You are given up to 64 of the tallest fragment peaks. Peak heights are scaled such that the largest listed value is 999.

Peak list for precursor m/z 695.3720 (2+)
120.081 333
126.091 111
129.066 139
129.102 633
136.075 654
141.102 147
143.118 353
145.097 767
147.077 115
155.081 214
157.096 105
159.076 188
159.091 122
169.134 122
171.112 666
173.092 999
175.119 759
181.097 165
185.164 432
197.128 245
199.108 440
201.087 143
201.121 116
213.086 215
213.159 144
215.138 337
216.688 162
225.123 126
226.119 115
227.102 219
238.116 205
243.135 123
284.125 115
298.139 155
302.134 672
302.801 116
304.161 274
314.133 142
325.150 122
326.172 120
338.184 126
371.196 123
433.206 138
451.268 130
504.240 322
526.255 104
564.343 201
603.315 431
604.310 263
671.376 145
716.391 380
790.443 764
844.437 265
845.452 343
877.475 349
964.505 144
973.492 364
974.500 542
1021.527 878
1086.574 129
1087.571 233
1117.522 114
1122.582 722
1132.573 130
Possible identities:
- GLPTGSSPEIIYR | 99%
Theoretical neutral mass: 1388.7300 Da
Precursor error: -0.4 ppm
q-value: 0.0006
Precursor neutral mass: 1388.729 Da
Cleavage: one end was not made by the enzyme
Order not fixed by the main ion series: G1-L2, P8-E9
Peak assignments:
ion	m/z
y1	175.119
y2	338.184
y3	451.268
y4	564.343
y6	790.443
y7	877.475
y8	964.505
y9	1021.527
y10	1122.582
b2	171.112
a2	143.118
int(SPE)	314.133
immonium Y	136.075

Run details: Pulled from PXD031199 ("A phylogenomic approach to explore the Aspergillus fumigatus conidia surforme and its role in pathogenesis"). Recorded for this sample: material: conidial surface peptides (trypsin shaving); medium: potato dextrose agar. Enzyme used for proteolysis: trypsin. The instrument was Q Exactive HF.